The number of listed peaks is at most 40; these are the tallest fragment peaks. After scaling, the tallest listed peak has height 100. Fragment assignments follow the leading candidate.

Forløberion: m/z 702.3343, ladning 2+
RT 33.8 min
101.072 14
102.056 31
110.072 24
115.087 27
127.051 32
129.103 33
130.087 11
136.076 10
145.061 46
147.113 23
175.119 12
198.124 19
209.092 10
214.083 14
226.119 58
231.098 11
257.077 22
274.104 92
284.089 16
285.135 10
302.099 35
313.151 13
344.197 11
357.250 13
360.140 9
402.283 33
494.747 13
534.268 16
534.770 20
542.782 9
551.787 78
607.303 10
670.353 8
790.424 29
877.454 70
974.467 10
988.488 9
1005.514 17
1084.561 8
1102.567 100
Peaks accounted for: 147.113 is y1; 402.283 is y3; 790.424 is y6; 877.454 is y7; 1005.514 is y8; 1102.567 is y9; 551.787 is y9++; 302.099 is b3; 129.103 is y1-H2O; 130.087 is y1-NH3; 988.488 is y8-NH3; 494.747 is y8-NH3++; 1084.561 is y9-H2O; 542.782 is y9-H2O++; 607.303 is y10-H2O++; 284.089 is b3-H2O; 145.061 is a2; 274.104 is a3; 198.124 is PQ-CO internal; 226.119 is PQ internal; 313.151 is PQS internal; 101.072 is imm. Q; 102.056 is imm. E
Candidate peptides:
  GDEPQSSWDRVK [0.99]
Theoretical neutral mass: 1402.6477 Da
Matched intensity: 75%
Cleavages seen: 6 of 11
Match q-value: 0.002
Source protein: Apolipoprotein A-I (APOA1, A0A9L0RR06)
Protein positions: 24-35
Organism: Equus caballus
Measured neutral mass: 1402.654 Da
Specificity: one end was not made by the enzyme

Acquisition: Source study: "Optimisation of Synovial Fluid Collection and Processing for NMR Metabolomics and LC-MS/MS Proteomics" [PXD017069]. The sample was obtained from Equus caballus. Methodological study optimising the collection and processing of equine synovial fluid for NMR metabolomics and LC-MS/MS proteomics. The proteomics part tests reproducibility of native synovial fluid digestion versus ProteoMiner bead enrichment, on-bead digestion, and the addition of a Lys-C pre-digestion step before trypsin, with replicate digests. Conditions of this sample: material: synovial fluid; digestion: Lys-C then trypsin. Proteolytic enzyme: trypsin. Recorded on Q Exactive.